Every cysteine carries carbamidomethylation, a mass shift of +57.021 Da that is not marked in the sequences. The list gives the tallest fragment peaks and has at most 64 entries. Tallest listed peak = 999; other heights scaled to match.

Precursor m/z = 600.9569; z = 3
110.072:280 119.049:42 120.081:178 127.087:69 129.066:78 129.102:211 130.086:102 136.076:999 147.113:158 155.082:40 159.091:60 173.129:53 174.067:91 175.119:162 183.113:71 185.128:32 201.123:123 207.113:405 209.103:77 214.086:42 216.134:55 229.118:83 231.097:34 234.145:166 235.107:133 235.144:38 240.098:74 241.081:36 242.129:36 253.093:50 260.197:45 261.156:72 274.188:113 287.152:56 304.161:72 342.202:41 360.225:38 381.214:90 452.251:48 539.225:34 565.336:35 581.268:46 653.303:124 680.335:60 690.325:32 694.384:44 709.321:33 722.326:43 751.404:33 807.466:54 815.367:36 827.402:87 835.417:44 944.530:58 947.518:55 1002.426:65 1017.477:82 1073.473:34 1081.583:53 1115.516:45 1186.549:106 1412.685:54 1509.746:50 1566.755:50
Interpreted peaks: 147.11 y1, 234.15 y2, 381.21 y3, 452.25 y4, 565.34 y5, 694.38 y6, 807.47 y7, 944.53 y8, 1081.58 y9, 1412.69 y12, 1509.75 y13, 1566.76 y14, 235.11 b2, 129.10 y1-H2O, 130.09 y1-NH3, 216.13 y2-H2O, 207.11 a2, 127.09 internal GP-CO, 129.07 internal AG, 155.08 internal GP, 185.13 internal LA, 253.09 internal DH, 110.07 immonium H, 120.08 immonium F, 136.08 immonium Y
Leading candidate: YAGPTDDHHIELAFSK
Assignment confidence: very strong, 99%
Monoisotopic mass: 1799.8479 Da
Matched intensity: 59%
Bond coverage: 12 of 15
Protein: DNA topoisomerase 2 (LOC118272495, A0A2H1VFE3)
Residues: 647-662
Measured neutral mass: 1799.849 Da

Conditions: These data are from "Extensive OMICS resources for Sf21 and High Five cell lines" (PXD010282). Organisms in this study: Spodoptera frugiperda and Trichoplusia ni. Conditions of this sample: strain: Sf21; material: cells; extract: tryptic peptides, high pH reversed-phase prefractionated; method: MaxQuant Andromeda peak list, HCD FTMS. The enzyme used for digestion was trypsin. Where isotope peaks gave a fragment's charge, it was converted to its singly charged m/z.